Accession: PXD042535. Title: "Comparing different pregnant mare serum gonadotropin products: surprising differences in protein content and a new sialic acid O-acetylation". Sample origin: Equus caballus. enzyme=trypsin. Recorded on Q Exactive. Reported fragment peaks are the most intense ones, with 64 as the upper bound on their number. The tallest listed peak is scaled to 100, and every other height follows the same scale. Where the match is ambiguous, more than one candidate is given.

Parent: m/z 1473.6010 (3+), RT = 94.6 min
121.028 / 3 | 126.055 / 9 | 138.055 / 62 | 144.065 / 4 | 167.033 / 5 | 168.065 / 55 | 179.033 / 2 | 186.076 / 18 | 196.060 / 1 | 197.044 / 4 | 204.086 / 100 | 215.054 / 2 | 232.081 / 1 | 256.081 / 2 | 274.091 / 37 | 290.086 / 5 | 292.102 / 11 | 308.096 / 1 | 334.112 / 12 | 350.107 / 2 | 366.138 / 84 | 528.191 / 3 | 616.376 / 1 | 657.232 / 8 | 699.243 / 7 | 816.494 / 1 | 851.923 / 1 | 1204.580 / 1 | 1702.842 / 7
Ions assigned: no assignments
Interpretation: not identified
Precursor neutral mass: 4417.781 Da